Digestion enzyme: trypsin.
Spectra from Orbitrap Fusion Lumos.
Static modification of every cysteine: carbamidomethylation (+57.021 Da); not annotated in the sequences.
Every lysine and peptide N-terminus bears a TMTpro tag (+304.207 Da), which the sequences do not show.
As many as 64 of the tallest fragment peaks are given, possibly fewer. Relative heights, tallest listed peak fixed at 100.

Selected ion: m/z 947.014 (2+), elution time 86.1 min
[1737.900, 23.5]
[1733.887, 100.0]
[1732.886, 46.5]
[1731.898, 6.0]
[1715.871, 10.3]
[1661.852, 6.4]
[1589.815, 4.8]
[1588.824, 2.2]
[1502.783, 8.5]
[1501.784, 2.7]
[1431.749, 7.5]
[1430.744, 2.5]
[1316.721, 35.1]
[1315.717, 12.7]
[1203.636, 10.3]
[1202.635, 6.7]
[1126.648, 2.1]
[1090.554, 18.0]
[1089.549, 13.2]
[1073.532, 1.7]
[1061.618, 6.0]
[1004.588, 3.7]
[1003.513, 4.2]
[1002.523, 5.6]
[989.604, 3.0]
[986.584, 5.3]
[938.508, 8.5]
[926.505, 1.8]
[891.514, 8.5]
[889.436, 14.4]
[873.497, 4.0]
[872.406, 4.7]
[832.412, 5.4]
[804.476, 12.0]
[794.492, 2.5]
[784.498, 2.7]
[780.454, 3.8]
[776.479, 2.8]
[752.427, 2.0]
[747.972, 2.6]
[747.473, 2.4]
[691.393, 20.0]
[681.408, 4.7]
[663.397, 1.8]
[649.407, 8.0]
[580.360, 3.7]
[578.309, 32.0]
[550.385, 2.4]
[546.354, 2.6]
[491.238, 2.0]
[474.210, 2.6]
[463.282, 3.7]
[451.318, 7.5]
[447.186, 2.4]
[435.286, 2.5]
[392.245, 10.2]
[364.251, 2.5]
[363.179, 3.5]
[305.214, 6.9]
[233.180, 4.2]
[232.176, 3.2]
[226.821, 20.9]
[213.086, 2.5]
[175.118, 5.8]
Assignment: SADLISIGPMLQGMR
Estimated probability: 0.99
Backbone bonds with an ion: 11 of 14
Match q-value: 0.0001
Residues whose order the peaks leave open: P9-L11, G13-M14
Annotation: 175.118 (y1), 305.214 (intact tag), 363.179 (y3), 364.251 (a1), 392.245 (b1), 435.286 (a2), 463.282 (b2), 474.210 (y4-NH3), 491.238 (y4), 578.309 (b3), 663.397 (a4), 691.393 (b4), 776.479 (a5), 804.476 (b5), 832.412 (y7), 872.406 (y8-NH3), 873.497 (b6-H2O), 889.436 (y8), 891.514 (b6), 938.508 (prec-NH3++), 986.584 (b7-H2O), 1002.523 (y9), 1004.588 (b7), 1061.618 (b8), 1089.549 (y10), 1090.554 (y10 iso1), 1202.635 (y11), 1315.717 (y12), 1430.744 (y13), 1501.784 (y14)